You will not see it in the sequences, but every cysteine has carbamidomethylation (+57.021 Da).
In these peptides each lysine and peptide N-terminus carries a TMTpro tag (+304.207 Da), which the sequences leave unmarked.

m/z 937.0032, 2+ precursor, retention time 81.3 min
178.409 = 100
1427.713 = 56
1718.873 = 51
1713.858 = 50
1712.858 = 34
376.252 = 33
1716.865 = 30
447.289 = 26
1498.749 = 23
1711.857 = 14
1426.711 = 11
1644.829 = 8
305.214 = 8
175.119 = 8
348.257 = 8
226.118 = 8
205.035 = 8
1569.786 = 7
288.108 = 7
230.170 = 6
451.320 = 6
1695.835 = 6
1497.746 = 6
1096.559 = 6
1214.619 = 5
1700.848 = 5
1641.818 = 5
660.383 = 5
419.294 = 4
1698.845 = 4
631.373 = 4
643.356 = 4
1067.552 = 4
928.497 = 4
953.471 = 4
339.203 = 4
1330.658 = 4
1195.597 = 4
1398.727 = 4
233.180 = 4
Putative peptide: AAPSFSNSFPQIFR
Certainty: 80%
Observed mass: 1871.992 Da
Fragment assignments: 175.119: y(1), 660.383: y(5), 1426.711: y(12), 1497.746: y(13), 376.252: b(1), 447.289: b(2), 631.373: b(4), 643.356: y(5)-NH3, 1195.597: b(9)-H2O, 348.257: a(1), 419.294: a(2), 305.214: cleaved tag

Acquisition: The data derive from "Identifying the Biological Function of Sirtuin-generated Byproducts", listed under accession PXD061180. Source species: Homo sapiens. Conditions of this sample: strain: HCT116; material: cell lysate; extract: soluble fraction after 48-58 °C heat gradient; multiplexed treatments: water control, O-acetyl-ADP-ribose, ADP-ribose, nicotinamide, NAD, AMP (1 mM each). Enzymatic digestion was performed using trypsin. Acquisition: HCD on Orbitrap Fusion Lumos.